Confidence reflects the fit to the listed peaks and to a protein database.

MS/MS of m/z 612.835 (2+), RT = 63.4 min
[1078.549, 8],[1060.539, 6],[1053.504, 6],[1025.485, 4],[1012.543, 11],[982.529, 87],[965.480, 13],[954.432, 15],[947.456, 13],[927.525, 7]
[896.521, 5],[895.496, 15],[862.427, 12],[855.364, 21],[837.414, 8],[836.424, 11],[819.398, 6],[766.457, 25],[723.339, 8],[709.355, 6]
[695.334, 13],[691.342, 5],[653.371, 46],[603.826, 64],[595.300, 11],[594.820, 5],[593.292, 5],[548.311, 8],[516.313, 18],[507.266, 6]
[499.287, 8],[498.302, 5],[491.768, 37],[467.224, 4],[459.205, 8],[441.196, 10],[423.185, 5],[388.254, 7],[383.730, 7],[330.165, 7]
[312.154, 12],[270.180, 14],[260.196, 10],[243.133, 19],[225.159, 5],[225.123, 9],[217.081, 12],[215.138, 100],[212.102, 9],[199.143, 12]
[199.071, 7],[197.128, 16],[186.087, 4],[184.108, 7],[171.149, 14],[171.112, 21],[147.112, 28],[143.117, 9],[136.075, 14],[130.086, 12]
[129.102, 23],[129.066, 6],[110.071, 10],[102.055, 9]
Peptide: EISELHQQLK
Match confidence: 0.99
Competing matches: nothing close
Theoretical neutral mass: 1223.6510 Da
Share of listed intensity explained: 70%
Bond coverage: 9 of 9
Peptide ends: one end was not made by the enzyme
Residues the ladder does not order: none
Annotation:
y1 147.112
y2 260.196
y3 388.254
y4 516.313
y5 653.371
y6 766.457
y6²⁺ 383.730
y7 895.496
y8 982.529
y8²⁺ 491.768
y9²⁺ 548.311
b2 243.133
b3 330.165
b4 459.205
b6 709.355
b7 837.414
b9 1078.549
y1-H2O 129.102
y1-NH3 130.086
y4-H2O 498.302
y4-NH3 499.287
b2-H2O 225.123
b3-H2O 312.154
b4-H2O 441.196
b6-H2O 691.342
b7-H2O 819.398
b8-H2O 947.456
b9-H2O 1060.539
a1 102.055
a2 215.138
p-H2O²⁺ 603.826
int(SE-H2O) 199.071
int(SE) 217.081
int(SELH) 467.224
int(LHQQ) 507.266
Imm-H 110.071

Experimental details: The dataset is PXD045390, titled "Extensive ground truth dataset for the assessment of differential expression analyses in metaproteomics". Enzymatic digestion was performed using trypsin. MS2 spectra: HCD, acquired on Orbitrap Exploris 480.